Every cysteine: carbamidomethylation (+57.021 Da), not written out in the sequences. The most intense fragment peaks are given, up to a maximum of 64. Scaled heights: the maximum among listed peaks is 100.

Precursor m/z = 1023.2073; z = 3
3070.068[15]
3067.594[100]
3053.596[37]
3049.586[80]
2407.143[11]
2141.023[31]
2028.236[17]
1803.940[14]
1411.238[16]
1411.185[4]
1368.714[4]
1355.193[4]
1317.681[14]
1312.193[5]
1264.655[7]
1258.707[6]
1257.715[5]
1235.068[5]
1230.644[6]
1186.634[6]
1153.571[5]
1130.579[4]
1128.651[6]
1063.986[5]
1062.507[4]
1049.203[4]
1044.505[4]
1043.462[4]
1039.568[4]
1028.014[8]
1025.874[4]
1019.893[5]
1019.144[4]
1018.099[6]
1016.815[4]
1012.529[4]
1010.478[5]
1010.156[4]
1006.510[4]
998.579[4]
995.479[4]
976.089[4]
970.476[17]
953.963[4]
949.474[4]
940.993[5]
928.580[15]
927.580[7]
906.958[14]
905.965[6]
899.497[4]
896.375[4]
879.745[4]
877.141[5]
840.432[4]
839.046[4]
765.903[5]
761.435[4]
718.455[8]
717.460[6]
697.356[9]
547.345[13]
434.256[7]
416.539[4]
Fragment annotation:
- y4, 434.256
- y5, 547.345
- y7, 717.460
- y9, 927.580
- y11, 1128.651
- y12, 1257.715
- y17, 1803.940
- y26^2, 1411.238
- b6, 697.356
- b11, 1264.655
- b16^2, 905.965
- b17^2, 970.476
- b19, 2141.023
- b24^2, 1317.681
- b19-NH3^2, 1062.507
- parent, 3067.594
Possible identities:
1. FVLSYSPDKNLGLDNFENSPLGLIVTSK [0.90]
Elemental formula: C140H219N33O44
Backbone bonds with an ion: 9 of 27
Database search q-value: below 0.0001
Order taken from the database: F1-V2, L3-S6, P7-L11, G12-F16, N18-S19, P20-L21, G22-L23, V25-K28

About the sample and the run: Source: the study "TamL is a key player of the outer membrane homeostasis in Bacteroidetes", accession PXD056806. Taxonomy: Flavobacterium johnsoniae. Experimental condition: medium: CYE medium. For digestion, trypsin was used. Instrument for these spectra: timsTOF Pro.